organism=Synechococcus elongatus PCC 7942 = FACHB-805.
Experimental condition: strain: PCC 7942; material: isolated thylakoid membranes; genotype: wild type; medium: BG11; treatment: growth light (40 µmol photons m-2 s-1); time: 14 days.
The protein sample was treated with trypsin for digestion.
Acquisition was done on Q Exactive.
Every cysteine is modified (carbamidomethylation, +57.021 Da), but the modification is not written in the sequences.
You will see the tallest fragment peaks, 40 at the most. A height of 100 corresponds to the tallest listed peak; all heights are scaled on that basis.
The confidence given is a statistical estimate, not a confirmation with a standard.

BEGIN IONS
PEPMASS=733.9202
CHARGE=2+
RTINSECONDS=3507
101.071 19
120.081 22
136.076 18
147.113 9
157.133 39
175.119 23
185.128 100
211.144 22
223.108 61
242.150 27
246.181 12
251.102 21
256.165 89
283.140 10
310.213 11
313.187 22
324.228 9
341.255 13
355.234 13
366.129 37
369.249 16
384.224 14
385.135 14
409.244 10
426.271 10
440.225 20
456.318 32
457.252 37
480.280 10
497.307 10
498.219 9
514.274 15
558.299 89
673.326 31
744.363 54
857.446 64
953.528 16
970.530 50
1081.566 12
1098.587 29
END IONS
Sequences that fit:
  LAALQLLADTPGQR (99%)
Mods: none
Chemical formula: C64H111N19O20
Mass error: +0.4 ppm
Neutral mass: 1465.826 Da
Specificity: one end was not made by the enzyme
Order not fixed by the main ion series: L1-A2, P11-Q13
Marked peaks: y1 (175.119) | y4 (457.252) | y5 (558.299) | y6 (673.326) | y7 (744.363) | y8 (857.446) | y9 (970.530) | y10 (1098.587) | b2 (185.128) | b3 (256.165) | b4 (369.249) | b5 (497.307) | y4-17 (440.225) | y10-17 (1081.566) | b5-17 (480.280) | a2 (157.133) | a4 (341.255) | internal LQ (242.150) | internal PGQ (283.140) | internal ALQ (313.187) | internal LQL (355.234) | internal AALQ (384.224) | internal ALQL (426.271) | imm. Q (101.071)